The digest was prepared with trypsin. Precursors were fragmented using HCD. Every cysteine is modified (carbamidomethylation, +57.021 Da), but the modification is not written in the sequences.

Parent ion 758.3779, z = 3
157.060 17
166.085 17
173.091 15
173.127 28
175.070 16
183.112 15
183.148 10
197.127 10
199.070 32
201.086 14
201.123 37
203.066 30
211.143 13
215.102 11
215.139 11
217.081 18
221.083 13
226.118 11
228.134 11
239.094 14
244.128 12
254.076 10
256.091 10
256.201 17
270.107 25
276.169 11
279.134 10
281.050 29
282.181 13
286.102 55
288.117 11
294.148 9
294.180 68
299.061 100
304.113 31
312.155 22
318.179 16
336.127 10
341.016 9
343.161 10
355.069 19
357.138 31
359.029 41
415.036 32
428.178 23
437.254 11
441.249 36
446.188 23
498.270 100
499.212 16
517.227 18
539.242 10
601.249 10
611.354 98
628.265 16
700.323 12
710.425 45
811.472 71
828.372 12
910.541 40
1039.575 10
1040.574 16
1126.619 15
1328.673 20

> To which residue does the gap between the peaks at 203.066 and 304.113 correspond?
The interval measures 101.047 and matches threonine (T), residue mass 101.048.

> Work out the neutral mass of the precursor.
2272.112 Da, where the mass equals 3 times (m/z − 1.00728).

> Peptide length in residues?
22 residues long.

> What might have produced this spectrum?
SDTAAAESLVDSSEVTVIGFFK - near certain, 99%

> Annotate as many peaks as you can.
y4 (498.270) | y5 (611.354) | y7 (811.472) | y2 (294.180) | b3-18 (286.102) | y6 (710.425) | y8 (910.541) | internal-SL (201.123) | y3 (441.249) | internal-DT-18 (199.070) | b4-18 (357.138) | b3 (304.113) | b2 (203.066) | internal-SL-28 (173.127) | internal-DTA-18 (270.107) | b5 (446.188) | b5-18 (428.178) | y12 (1328.673) | internal-DT (217.081) | b6 (517.227) | internal-IGF (318.179) | b7-18 (628.265) | a2 (175.070) | b6-18 (499.212) | internal-SL-18 (183.112) | internal-TA (173.091) | y10 (1126.619) | internal-AE (201.086) | b9-18 (828.372) | internal-TAA (244.128) | internal-VD (215.102) | internal-DTA (288.117) | internal-TAA-18 (226.118) | y2-18 (276.169) | internal-AAAE (343.161) | y9 (1039.575)